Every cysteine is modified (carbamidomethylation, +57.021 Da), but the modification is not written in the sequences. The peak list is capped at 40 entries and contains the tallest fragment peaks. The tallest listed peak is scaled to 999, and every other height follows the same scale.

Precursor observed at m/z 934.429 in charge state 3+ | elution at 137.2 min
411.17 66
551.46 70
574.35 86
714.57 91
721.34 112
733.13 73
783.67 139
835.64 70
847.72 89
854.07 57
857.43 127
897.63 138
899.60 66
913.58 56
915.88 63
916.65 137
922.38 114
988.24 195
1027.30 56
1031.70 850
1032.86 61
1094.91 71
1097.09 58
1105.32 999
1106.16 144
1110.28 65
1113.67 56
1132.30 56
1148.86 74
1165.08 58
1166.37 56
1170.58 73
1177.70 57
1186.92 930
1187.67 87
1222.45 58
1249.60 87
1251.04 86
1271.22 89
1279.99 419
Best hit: ELGEYFSDFFTSQ[+0.9840]TGETFYPHVAK (0.75); or ELGEYFSDFFTSQTGETFYPHVAK via the M+1 peak (0.10)
The extra dalton could be deamidation or an isotope peak.
Ion assignments (top candidate):
1105.32  y19^2
1186.92  y20^2
1031.70  y18^2
1279.99  y22^2
857.43  y15^2
922.38  y16-H2O^2 or y16-NH3^2
721.34  b6-H2O
714.57  y6
1271.22  y22-H2O^2
1249.60  y11
574.35  b5-H2O
1148.86  y10
551.46  y5
411.17  b4-H2O
854.07  y22^3
913.58  a8

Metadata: The sample was taken from Staphylococcus aureus subsp. aureus str. Newman. Recorded for this sample: strain: Newman; material: cells; medium: chemically defined medium without methionine; treatment: methionine addition after methionine deprivation; dose: 10 mM methionine; time: 240 min after methionine addition; method: Orbitrap Elite, label-free. The protease used was trypsin. Note that fragmentation was by CID. Expect fragment mass errors of up to 0.5 m/z.